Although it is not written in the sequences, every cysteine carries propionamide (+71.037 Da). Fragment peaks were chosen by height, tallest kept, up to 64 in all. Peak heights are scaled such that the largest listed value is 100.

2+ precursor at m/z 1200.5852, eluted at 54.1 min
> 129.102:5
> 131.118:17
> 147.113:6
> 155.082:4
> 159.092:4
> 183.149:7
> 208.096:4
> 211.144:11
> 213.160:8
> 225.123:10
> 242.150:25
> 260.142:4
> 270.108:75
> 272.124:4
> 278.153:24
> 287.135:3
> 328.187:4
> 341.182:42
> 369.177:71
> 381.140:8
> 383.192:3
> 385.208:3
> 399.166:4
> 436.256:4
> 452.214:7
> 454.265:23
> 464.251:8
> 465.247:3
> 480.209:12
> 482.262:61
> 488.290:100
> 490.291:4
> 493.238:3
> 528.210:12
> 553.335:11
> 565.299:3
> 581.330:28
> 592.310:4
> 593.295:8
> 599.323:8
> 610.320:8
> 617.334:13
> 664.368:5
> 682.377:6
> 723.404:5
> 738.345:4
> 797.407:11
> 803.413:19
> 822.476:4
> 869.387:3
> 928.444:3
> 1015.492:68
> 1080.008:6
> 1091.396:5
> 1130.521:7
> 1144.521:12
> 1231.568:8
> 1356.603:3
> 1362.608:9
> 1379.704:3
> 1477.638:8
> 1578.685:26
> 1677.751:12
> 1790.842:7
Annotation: 147.11: y1, 278.15: y2, 488.29: y4, 617.33: y5, 803.41: y6, 1015.49: y8, 1130.52: y9, 1231.57: y10, 1362.61: y11, 1477.64: y12, 1578.69: y13, 1677.75: y14, 1790.84: y15, 1080.01: y19²⁺, 242.15: b2, 610.32: b6, 723.40: b7, 822.48: b8, 129.10: y1-H2O, 260.14: y2-H2O, 599.32: y5-H2O, 225.12: b2-NH3, 493.24: b5-H2O, 592.31: b6-H2O, 593.30: b6-NH3, 155.08: int PG, 183.15: int PI-CO, 211.14: int PI, 213.16: int VL, 270.11: int PGD, 272.12: int GDV, 328.19: int DVL, 369.18: int PGDV, 385.21: int GDVL, 399.17: int PDW, 482.26: int PGDVL, 528.21: int PDWE, 581.33: int PGDVLV, 738.35: int PDWEPI, 159.09: imm W
Suggested sequence: IQPGDVLVTDMTDPDWEPIMK
Assignment confidence: 99%
Other possibilities: none
Molecular formula: C106H166N24O35S2 | Precursor mass error: +7.1 ppm | Intensity explained: 77% | Bond coverage: 14 of 20 | Neutral mass: 2399.156 Da

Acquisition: The protein sample was treated with trypsin for digestion. Instrument used: Q Exactive.